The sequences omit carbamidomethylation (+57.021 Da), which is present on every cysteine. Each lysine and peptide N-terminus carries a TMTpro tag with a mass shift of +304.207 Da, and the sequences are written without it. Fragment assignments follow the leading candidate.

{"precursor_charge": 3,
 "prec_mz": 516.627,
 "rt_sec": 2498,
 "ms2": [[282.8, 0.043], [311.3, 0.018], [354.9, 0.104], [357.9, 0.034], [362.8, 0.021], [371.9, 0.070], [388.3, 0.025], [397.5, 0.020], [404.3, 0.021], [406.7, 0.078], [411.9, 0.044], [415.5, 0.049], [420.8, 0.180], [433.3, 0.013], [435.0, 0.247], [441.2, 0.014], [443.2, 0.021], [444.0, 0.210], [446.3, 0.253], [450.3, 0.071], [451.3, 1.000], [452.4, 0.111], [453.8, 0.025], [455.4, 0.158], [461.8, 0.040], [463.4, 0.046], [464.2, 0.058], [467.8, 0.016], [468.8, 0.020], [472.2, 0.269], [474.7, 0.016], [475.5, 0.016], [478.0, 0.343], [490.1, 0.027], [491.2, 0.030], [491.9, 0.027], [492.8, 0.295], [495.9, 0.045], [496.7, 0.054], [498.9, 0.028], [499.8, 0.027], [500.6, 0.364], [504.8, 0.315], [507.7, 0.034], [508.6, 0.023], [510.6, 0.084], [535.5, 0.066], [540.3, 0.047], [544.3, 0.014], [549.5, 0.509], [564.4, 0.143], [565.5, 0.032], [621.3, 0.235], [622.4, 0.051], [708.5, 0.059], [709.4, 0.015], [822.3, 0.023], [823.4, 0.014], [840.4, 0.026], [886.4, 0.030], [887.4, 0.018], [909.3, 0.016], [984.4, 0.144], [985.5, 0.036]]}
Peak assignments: 354.9: y_4++; 404.3: b_1; 420.8: b_5++; 444.0: b_7-H3PO4++; 451.3: y_1; 452.4: y_1 isotope; 453.8: y_6++; 455.4: b_6-H2O++; 464.2: b_6++; 492.8: b_7++; 500.6: b_8-H3PO4++; 510.6: precursor-H2O+++; 540.3: b_8-H2O++; 544.3: b_3-H3PO4; 549.5: b_8++; 564.4: y_2; 565.5: y_2 isotope; 621.3: y_3; 622.4: y_3 isotope; 708.5: y_4; 709.4: y_4 isotope; 840.4: b_5; 886.4: b_7-H3PO4; 887.4: b_7-H3PO4 isotope; 984.4: b_7; 985.5: b_7 isotope
Best hit: VAS(ph)PTSGLK
Reliability: secure
Modified residues: phosphorylation on S3; Calculated monoisotopic mass: 1546.8617 Da; Intensity explained: 61%; Backbone bonds with an ion: 6 of 8; Protein match: Insulin receptor substrate 2 (Irs2, P81122); Order not fixed by the main ion series: A2-S3, P4-T5

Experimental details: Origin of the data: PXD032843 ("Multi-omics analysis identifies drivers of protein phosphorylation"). Species of origin: Mus musculus. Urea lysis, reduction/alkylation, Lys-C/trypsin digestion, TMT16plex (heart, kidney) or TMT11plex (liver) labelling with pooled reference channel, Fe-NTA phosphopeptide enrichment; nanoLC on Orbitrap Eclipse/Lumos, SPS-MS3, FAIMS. Sample details: strain: Collaborative Cross strains (mixed in multiplex); material: kidney; treatment: fasted 6 hours; extract: Fe-NTA phosphopeptide enrichment; multiplexed samples: male and female mice of 58 Collaborative Cross strains plus pooled reference. Protease used: trypsin. Spectra were acquired by CID fragmentation. Fragment masses are of low resolution, good to about 0.5 m/z.